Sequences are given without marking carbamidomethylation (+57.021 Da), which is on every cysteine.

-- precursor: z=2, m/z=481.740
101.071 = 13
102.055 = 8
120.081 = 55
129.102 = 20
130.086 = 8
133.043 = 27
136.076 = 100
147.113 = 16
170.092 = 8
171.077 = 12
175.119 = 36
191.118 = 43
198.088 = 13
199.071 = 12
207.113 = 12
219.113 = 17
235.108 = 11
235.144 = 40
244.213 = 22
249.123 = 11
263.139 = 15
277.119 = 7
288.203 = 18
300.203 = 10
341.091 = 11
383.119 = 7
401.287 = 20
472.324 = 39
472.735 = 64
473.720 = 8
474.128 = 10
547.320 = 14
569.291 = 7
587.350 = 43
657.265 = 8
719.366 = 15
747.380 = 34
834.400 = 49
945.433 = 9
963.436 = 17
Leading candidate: QSCDALIR
Certainty: 0.99
Modified residues: only the fixed ones
Calculated mass: 961.4651 Da
Intensity explained: 38%
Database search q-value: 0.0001
Residues the ladder does not order: Q1-S2
Peak identities: a1 (101.071); imm. C(cam) (133.043); y1 (175.119); b2-H2O (198.088); b2-NH3 (199.071); y2 (288.203); y3 (401.287); y4 (472.324); precursor-H2O^2+ (472.735); b4-NH3 (474.128); y5 (587.350); b6-H2O (657.265); y6 (747.380)
Further peaks fit a co-eluting peptide: VYAFEDGDGTNKK [z=3] - y1 (147.113); b2 (263.139); y5 (547.320); y7 (719.366); y8 (834.400); y9 (963.436)

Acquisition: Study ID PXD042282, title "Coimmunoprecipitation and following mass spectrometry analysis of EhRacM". Source species: Entamoeba histolytica HM-1:IMSS. Proteolytic enzyme: trypsin. MS instrument: Orbitrap Fusion Lumos.